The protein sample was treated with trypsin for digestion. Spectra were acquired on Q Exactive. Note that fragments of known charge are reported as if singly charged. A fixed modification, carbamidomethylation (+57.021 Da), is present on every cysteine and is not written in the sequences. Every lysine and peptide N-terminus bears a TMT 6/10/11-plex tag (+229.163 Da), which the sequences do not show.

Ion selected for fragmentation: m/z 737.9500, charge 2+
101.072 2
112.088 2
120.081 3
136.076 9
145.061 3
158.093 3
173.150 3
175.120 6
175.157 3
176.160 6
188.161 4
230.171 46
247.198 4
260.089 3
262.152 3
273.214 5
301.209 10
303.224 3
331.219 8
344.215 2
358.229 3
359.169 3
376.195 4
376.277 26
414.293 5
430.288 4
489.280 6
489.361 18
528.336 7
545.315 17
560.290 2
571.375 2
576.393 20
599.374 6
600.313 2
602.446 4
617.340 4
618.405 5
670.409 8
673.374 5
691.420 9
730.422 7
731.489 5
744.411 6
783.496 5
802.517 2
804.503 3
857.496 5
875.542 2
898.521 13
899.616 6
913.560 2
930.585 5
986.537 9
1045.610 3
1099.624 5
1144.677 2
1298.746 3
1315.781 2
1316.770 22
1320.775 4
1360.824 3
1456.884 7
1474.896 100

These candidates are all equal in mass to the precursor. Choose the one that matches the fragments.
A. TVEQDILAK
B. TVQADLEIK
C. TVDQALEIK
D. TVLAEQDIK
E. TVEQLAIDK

C, that is, TVDQALEIK. Matched b and y ions per candidate: 6 for A, 12 for B, 15 for C, 8 for D and 6 for E.

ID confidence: 0.99
Peak annotations:
parent	1474.896
cleaved tag	230.171
y1	376.277
y2	489.361
b3	545.315
b7	986.537
b1	331.219
b5	744.411
y3	618.405
b4	673.374
b6	857.496
y6	930.585
y4	731.489
b8	1099.624
b2	430.288
y7	1045.610
a1	303.224
y8	1144.677
y6-NH3	913.560
imm Q	101.072